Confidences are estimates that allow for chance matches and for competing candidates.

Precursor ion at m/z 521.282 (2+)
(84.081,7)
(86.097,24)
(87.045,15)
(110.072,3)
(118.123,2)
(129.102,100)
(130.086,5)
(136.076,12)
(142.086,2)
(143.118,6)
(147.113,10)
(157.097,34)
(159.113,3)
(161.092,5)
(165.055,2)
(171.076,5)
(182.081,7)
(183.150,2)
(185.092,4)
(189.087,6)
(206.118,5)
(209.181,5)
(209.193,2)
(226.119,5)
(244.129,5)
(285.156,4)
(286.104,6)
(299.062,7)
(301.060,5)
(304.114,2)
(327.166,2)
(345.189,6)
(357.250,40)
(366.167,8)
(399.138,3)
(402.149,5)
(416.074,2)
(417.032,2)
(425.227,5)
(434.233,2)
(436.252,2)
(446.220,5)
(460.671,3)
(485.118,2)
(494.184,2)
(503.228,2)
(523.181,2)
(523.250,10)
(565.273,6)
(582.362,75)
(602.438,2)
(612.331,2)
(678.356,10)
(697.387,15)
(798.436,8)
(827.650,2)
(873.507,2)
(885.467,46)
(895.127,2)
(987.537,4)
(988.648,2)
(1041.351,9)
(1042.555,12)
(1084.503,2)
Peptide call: GVSTDPQPLK
Match probability: 0.99
Alternative assignments: none found
Modified residues: none; Monoisotopic mass: 1040.5502 Da; Intensity explained: 67%; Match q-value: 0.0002; Neutral mass: 1040.549 Da; Stretches of unproven order: G1-V2, P6-Q7, P8-L9
What each peak is:
(84.081,7) = imm. K-17
(86.097,24) = imm. L/I
(87.045,15) = n/a
(110.072,3) = n/a
(118.123,2) = n/a
(129.102,100) = a2
(130.086,5) = y1-17
(136.076,12) = n/a
(142.086,2) = n/a
(143.118,6) = n/a
(147.113,10) = y1
(157.097,34) = b2
(159.113,3) = n/a
(161.092,5) = int(ST-28)
(165.055,2) = n/a
(171.076,5) = int(ST-18)
(182.081,7) = n/a
(183.150,2) = n/a
(185.092,4) = n/a
(189.087,6) = int(ST)
(206.118,5) = n/a
(209.181,5) = n/a
(209.193,2) = n/a
(226.119,5) = b3-18
(244.129,5) = b3
(285.156,4) = n/a
(286.104,6) = int(STD-18)
(299.062,7) = n/a
(301.060,5) = n/a
(304.114,2) = int(STD)
(327.166,2) = b4-18
(345.189,6) = n/a
(357.250,40) = y3
(366.167,8) = n/a
(399.138,3) = n/a
(402.149,5) = n/a
(416.074,2) = n/a
(417.032,2) = n/a
(425.227,5) = n/a
(434.233,2) = y8-18^2
(436.252,2) = n/a
(446.220,5) = n/a
(460.671,3) = n/a
(485.118,2) = n/a
(494.184,2) = n/a
(503.228,2) = n/a
(523.181,2) = n/a
(523.250,10) = n/a
(565.273,6) = n/a
(582.362,75) = y5
(602.438,2) = n/a
(612.331,2) = n/a
(678.356,10) = n/a
(697.387,15) = y6
(798.436,8) = y7
(827.650,2) = n/a
(873.507,2) = n/a
(885.467,46) = y8
(895.127,2) = n/a
(987.537,4) = n/a
(988.648,2) = n/a
(1041.351,9) = n/a
(1042.555,12) = n/a
(1084.503,2) = n/a

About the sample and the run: Taxon: Homo sapiens. Experimental condition: material: lung tumor tissue; clinical group: non-small cell lung carcinoma; extract: MHC class I immunoprecipitation (W6/32), eluted peptides. The experiment did not involve protease digestion of the sample. Measured on orbitrap.